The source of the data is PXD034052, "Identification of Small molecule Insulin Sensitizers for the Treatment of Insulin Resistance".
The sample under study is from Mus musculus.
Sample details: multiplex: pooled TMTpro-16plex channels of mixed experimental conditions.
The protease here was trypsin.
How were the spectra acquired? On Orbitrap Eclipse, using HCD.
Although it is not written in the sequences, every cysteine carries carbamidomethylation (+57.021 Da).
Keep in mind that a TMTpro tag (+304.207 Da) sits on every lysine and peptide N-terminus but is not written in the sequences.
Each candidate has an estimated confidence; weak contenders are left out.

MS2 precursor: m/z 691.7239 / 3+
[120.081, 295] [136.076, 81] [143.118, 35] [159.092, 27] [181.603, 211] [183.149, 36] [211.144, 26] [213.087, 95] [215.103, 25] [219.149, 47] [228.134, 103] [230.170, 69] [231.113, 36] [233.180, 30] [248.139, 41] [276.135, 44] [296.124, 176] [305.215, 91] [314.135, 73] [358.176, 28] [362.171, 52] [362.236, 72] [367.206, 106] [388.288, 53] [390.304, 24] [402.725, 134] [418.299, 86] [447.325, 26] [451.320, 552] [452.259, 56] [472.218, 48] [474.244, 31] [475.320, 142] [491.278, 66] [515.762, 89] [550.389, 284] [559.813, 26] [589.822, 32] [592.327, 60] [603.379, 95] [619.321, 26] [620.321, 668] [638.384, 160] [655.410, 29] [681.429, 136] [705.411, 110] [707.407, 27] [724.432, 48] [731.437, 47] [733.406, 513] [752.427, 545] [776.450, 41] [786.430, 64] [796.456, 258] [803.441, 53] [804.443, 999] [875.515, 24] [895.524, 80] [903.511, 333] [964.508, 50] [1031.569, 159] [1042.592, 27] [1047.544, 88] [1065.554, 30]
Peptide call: GEEIAVQFVDMVK
Estimated confidence: 0.99
Modifications: only the fixed ones
Chemical formula: C81[13C]14H155N17[15N]4O27S
Calculated mass: 2072.1473 Da
Precursor mass error: +1.2 ppm
Bond coverage: 12 of 12
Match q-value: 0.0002
From protein: D-3-phosphoglycerate dehydrogenase (Phgdh, Q61753)
Residues: 296-308
Observed mass: 2072.150 Da
Specificity: one end was not made by the enzyme
Order taken from the database: none
Ions assigned:
451.320 → y1
550.389 → y2
681.429 → y3
796.456 → y4
895.524 → y5
1042.592 → y6
362.236 → b1
491.278 → b2
620.321 → b3
733.406 → b4
804.443 → b5
903.511 → b6
1031.569 → b7
786.430 → b5-18
592.327 → a3
705.411 → a4
776.450 → a5
875.515 → a6
215.103 → VD internal
228.134 → VQ internal
248.139 → QF-28 internal
276.135 → QF internal
362.171 → FVD internal
120.081 → imm F
305.215 → intact tag